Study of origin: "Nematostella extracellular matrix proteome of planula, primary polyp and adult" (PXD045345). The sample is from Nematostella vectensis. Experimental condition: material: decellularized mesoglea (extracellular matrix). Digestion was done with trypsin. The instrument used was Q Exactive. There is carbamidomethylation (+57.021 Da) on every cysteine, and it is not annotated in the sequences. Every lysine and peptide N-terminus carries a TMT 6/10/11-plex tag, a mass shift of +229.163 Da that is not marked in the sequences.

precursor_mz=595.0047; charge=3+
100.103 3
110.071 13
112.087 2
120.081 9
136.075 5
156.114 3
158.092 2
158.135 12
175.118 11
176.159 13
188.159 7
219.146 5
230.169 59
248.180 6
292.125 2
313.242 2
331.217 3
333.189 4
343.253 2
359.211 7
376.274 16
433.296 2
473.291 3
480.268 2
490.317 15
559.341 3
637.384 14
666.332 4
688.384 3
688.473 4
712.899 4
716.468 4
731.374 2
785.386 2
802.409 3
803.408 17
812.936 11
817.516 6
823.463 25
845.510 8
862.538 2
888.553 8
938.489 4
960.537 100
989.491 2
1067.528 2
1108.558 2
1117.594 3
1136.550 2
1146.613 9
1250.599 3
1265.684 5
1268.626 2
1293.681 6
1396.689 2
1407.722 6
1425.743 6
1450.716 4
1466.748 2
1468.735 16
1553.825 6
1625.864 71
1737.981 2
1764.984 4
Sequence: EKEDWFNK
Probability correct: 99%
Elemental formula: C74[13C]12H130N15[15N]3O22
Precursor error: +0.1 ppm
Matched intensity: 52%
Backbone bonds with an ion: 7 of 7
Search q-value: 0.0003
Source protein: Uncharacterized protein (NEMVEDRAFT_v1g233881, A7RFJ9)
Order not shown by the fragments: none
Interpreted peaks:
960.537  b4
230.169  cleaved tag
823.463  y4
376.274  y1
490.317  y2
637.384  y3
1146.613  b5
120.081  imm(F)
845.510  b3
359.211  b1
1293.681  b6
817.516  a3
1407.722  b7
1265.684  a6
712.899  y7 2+
716.468  b2
688.473  a2
938.489  y5
331.217  a1
473.291  y2-NH3
1067.528  y6